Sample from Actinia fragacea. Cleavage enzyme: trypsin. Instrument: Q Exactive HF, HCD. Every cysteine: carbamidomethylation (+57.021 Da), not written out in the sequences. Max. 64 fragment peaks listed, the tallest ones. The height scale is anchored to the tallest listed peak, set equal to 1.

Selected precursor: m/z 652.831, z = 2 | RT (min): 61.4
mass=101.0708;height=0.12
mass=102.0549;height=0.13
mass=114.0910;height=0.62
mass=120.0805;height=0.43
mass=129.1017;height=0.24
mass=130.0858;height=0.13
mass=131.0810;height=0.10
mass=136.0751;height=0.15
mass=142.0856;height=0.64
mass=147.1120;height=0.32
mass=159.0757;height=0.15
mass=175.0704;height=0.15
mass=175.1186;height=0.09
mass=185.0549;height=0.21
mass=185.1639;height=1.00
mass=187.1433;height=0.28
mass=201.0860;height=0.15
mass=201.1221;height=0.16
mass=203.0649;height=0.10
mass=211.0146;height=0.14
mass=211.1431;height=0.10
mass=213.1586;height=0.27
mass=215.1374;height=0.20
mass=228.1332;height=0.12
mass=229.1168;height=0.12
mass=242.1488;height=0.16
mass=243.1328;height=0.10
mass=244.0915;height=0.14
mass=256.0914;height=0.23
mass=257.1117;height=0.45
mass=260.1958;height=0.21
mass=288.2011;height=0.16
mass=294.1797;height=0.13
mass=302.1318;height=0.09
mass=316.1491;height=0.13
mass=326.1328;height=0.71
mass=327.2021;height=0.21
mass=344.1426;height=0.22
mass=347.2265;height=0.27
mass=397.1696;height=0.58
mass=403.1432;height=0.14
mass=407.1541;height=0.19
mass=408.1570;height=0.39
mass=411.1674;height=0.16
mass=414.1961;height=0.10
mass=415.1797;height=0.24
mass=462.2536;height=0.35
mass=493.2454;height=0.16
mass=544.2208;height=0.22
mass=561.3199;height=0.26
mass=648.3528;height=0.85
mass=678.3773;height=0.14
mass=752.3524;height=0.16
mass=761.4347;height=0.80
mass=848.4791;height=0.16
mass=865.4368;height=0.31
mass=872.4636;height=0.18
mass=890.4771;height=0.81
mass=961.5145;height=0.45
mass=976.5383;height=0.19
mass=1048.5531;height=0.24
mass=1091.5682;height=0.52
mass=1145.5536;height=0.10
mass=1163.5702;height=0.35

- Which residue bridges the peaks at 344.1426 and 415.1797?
  Here the gap is 71.0371, a match for alanine (A) with its residue mass of 71.0371.

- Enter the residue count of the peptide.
  The peptide is 12 residues long.

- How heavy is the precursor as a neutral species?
  1303.647 Da, where the mass equals 2 times (m/z − 1.00728).

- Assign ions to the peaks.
  147.1120 y1 +K; 260.1958 y2 +L; 347.2265 y3 +S; 462.2536 y4 +D; 561.3199 y5 +V; 648.3528 y6 +S; 761.4347 y7 +L; 890.4771 y8 +E; 961.5145 y9 +A; 1048.5531 y10 +S; 1163.5702 y11 +D; 142.0856 b1 +(+42.01)-V; 257.1117 b2 +D; 344.1426 b3 +S; 415.1797 b4 +A; 544.2208 b5 +E; 129.1017 y1-18; 130.0858 y1-17; 872.4636 y8-18; 1145.5536 y11-18; 326.1328 b3-18; 397.1696 b4-18; 114.0910 a1; 229.1168 a2; 316.1491 a3; 131.0810 internal-SA-28; 159.0757 internal-SA; 175.0704 internal-DS-28; 185.0549 internal-DS-18; 201.0860 internal-AE; 201.1221 internal-LS; 203.0649 internal-DS; 215.1374 internal-EL-28; 243.1328 internal-EL; 302.1318 internal-SVD; 403.1432 internal-DSAE; 102.0549 E immonium

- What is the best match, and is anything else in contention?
  (+42.01)-VDSAELSVDSLK (0.99)

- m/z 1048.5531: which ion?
  Ion: y10. m/z: 1048.5531. Corresponds to the last 10 residues (SAELSVDSLK), charge 1+.